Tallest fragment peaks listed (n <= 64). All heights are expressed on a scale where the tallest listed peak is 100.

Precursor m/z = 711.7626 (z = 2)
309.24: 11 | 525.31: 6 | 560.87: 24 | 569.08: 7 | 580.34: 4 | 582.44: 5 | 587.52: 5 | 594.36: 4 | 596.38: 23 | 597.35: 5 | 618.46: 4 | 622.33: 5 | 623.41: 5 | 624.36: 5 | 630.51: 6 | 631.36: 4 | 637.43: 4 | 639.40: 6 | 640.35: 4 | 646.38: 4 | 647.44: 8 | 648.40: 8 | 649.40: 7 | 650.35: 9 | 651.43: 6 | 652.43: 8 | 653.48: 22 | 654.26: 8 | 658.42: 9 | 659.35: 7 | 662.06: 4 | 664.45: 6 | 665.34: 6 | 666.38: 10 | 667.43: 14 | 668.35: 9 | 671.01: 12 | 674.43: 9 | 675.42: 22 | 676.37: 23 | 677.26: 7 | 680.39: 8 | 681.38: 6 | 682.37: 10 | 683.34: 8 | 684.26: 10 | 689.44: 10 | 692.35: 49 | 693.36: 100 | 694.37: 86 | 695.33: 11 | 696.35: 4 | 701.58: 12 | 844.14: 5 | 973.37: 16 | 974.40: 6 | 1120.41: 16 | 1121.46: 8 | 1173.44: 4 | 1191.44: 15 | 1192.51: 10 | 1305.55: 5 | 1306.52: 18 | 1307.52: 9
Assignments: 569.08 b4, 684.26 b5 +D, 844.14 b6 +C[Carbamidomethyl], 973.37 b7 +E, 1120.41 b8 +F, 1191.44 b9 +A, 1305.55 b10 +N, 666.38 b5-H2O, 1173.44 b9-H2O, 974.40 b7 M+1, 1121.46 b8 M+1, 1192.51 b9 M+1
Best hit: [Formyl]-M[Oxidation]TEYDC[Carbamidomethyl]EFANV, less likely

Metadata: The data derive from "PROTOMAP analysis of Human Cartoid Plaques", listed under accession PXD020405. Sample species: Homo sapiens. Experimental condition: material: carotid atherosclerotic plaque tissue; clinical group: carotid atherosclerosis; method: SDS-PAGE in-gel tryptic digest, label-free LC-MS/MS; fraction: gel band 21. Protein cleavage by trypsin. Ions fragmented via CID. Fragment tolerance: 0.5 m/z.